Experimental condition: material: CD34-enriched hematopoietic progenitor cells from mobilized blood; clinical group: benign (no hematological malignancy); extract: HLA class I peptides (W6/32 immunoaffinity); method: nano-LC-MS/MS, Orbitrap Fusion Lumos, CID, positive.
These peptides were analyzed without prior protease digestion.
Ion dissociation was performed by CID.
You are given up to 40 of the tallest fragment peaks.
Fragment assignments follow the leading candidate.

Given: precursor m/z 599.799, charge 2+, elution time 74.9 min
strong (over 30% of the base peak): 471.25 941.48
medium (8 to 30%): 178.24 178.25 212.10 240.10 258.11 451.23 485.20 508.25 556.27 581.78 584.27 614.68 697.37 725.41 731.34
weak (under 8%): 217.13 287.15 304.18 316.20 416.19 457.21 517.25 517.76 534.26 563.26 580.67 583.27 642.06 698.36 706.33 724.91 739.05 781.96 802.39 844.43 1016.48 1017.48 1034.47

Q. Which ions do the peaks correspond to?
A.
451.23  y3 +REF
697.37  y5 +VF
844.43  y6 +F
941.48  y7 +P
471.25  y7++
258.11  b2 +QE
240.10  b2-H2O
485.20  b4-NH3
584.27  b5-NH3
731.34  b6-NH3
1016.48  b8-NH3
508.25  b8-H2O++
304.18  internal FR
1017.48  b8-NH3 M+1

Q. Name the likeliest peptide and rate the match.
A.
1) QEPFVFREF, confident